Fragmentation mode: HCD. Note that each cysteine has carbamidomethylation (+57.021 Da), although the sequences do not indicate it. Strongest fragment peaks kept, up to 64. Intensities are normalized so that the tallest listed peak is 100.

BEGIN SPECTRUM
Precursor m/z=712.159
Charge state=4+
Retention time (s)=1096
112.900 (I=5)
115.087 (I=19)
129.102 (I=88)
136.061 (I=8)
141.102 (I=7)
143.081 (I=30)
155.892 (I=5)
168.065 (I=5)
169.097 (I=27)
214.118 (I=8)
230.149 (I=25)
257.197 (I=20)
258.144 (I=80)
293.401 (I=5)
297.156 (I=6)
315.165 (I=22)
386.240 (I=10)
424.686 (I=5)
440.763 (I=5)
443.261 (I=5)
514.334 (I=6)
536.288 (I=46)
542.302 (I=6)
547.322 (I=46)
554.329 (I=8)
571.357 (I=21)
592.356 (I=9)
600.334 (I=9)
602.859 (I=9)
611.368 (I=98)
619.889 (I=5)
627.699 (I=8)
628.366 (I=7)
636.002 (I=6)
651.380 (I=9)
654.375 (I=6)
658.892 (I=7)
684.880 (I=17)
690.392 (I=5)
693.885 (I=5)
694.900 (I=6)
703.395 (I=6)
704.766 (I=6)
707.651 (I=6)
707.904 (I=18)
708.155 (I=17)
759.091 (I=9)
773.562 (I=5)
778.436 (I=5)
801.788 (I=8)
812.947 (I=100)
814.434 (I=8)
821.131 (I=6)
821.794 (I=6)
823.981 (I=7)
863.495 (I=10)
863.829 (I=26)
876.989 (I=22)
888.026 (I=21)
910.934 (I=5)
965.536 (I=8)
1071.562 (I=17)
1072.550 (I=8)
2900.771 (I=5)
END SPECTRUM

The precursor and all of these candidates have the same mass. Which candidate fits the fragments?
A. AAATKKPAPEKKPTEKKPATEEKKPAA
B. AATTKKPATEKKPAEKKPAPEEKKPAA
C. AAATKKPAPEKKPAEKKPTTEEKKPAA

AAATKKPAPEKKPAEKKPTTEEKKPAA, labeled C.

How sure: 0.99
Identified fragments: a2 at 115.087, PA-28 internal at 141.102, b2 at 143.081, PA internal at 169.097, b3 at 214.118, TK internal at 230.149, KK internal at 257.197, y3 at 258.144, b4-18 at 297.156, b4 at 315.165, y4 at 386.240, b5 at 443.261, y5 at 514.334, y10^2+ at 536.288, y15^3+ at 542.302, b11^2+ at 547.322, b6-17 at 554.329, b6 at 571.357, b17^3+ at 592.356, y11^2+ at 600.334, b12-17^2+ at 602.859, b12^2+ at 611.368, y17^3+ at 627.699, b7-17 at 651.380, parent-18^4+ at 707.651, parent-17^4+ at 707.904, parent-17^4+ isotope at 708.155, y21^3+ at 759.091, y22^3+ at 801.788, y15^2+ at 812.947, b16^2+ at 823.981, b24^3+ at 863.495, b24^3+ isotope at 863.829, y16^2+ at 876.989, b17^2+ at 888.026, b10 at 965.536, y10 at 1071.562